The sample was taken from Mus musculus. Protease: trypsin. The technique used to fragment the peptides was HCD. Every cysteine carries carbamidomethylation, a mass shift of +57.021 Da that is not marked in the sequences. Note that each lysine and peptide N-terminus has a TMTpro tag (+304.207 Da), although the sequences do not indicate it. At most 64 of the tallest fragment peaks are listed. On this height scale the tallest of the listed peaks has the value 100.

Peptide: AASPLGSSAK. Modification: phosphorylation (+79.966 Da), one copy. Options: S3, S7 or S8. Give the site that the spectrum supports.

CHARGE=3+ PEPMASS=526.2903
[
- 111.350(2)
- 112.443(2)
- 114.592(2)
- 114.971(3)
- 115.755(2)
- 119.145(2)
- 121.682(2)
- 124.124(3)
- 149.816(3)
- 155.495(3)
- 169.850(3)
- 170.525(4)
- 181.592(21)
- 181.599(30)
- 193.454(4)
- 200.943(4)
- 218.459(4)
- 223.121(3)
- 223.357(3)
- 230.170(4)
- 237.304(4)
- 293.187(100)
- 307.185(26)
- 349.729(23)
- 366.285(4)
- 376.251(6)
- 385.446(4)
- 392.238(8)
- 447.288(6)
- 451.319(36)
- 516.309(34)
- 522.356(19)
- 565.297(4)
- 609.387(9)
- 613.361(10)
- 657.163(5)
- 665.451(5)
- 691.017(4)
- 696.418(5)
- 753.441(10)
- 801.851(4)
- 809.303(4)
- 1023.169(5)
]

y4 at 696.418 and y5 at 753.441 can be explained by S3 but not by S7. It is S3, and not S8, that fits y3 at 609.387, y4 at 696.418 and y5 at 753.441. The modification is on S3: AAS[+79.9663]PLGSSAK.

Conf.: confident
Fragment annotation: 451.319 y1, 516.309 b3-H3PO4, 522.356 y2, 753.441 y5, 613.361 b4-H3PO4, 609.387 y3, 376.251 b1, 447.288 b2, 696.418 y4